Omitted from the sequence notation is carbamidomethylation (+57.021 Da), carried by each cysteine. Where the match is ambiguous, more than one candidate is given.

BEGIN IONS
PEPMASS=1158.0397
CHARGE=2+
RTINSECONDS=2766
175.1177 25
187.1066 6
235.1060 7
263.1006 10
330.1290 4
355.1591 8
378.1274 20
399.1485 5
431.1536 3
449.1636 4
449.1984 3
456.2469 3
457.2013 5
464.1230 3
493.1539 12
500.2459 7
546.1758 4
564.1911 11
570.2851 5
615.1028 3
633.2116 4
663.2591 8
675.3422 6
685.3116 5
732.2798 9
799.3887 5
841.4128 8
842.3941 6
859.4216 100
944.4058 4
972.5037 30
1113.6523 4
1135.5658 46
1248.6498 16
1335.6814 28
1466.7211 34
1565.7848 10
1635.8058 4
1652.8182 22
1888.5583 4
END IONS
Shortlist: {"ADFDDVSVMSLYLPSGTNIDR": 0.99}
Chemical formula: C100H155N25O36S | Calculated monoisotopic mass: 2314.0787 Da | Explained intensity: 90% | Protein match: Exodeoxyribonuclease III Xth (Fjoh_0832, A5FLQ0)
Fragment ions: 175.1177 = y1, 675.3422 = y6, 859.4216 = y8, 972.5037 = y9, 1135.5658 = y10, 1248.6498 = y11, 1335.6814 = y12, 1466.7211 = y13, 1565.7848 = y14, 1652.8182 = y15, 449.1636 = b4, 564.1911 = b5, 663.2591 = b6, 500.2459 = y4-NH3, 841.4128 = y8-H2O, 842.3941 = y8-NH3, 1635.8058 = y15-NH3, 431.1536 = b4-H2O, 546.1758 = b5-H2O, 732.2798 = b7-H2O, 187.1066 = int VS, 235.1060 = int DF-CO, 263.1006 = int DF, 330.1290 = int DDV, 378.1274 = int DFD, 457.2013 = int PSGTN, 493.1539 = int DFDD, 570.2851 = int PSGTNI

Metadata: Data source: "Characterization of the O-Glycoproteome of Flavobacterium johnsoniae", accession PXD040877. The specimen is from Flavobacterium johnsoniae UW101. Sample details: strain: UW101; material: soluble fraction; extract: SDS-PAGE gel bands, trypsin digest. The protease here was trypsin. Mass spectrometer: Orbitrap Fusion Lumos.